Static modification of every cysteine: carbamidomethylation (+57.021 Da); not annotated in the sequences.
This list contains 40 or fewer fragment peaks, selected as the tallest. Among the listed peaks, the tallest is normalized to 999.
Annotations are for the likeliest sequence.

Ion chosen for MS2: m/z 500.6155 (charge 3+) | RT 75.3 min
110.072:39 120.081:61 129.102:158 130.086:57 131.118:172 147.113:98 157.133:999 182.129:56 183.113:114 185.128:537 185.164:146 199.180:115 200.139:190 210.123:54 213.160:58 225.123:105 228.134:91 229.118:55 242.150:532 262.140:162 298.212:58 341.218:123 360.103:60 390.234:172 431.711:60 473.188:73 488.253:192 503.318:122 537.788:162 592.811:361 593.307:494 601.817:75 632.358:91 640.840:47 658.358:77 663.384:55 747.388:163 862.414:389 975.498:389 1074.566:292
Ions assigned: 157.133 is a2; 185.128 is b2; 242.150 is internal IQ; 593.307 is y10-NH3++; 862.414 is y7; 975.498 is y8; 592.811 is y10-H2O++; 1074.566 is y9; 488.253 is y8++; 200.139 is internal QV-CO; 390.234 is y3; 747.388 is y6; 537.788 is y9++; 262.140 is y2; 129.102 is y1-H2O; 185.164 is internal VL-CO; 341.218 is internal IQV; 503.318 is y4; 147.113 is y1; 228.134 is internal QV; 632.358 is y5; 658.358 is y11++; 601.817 is y10++; 473.188 is internal LDDE; 431.711 is y7++; 360.103 is internal DDE; 298.212 is b3; 213.160 is internal VL; 130.086 is y1-NH3; 229.118 is internal LD
Shortlist: {"ALIQVLDDEIKDK": "secure, 99%"}
Molecular formula: C66H114N16O23; Precursor error: +0.3 ppm; Bond coverage: 11 of 12; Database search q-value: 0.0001; Protein: Ankyrin repeat protein 3 (GL50803_0061564, A0A644EY11); Residues: 1153-1165; Order not shown by the fragments: A1-L2

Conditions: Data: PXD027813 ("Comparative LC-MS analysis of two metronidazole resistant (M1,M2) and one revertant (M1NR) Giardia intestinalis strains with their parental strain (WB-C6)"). The sample is from Giardia lamblia ATCC 50803. Recorded for this sample: material: trophozoite cells; medium: TYI-S-33; strain: WB-C6; genotype: parental, metronidazole sensitive. Digestion was done with trypsin. Fragmentation: HCD; instrument: Q Exactive Plus.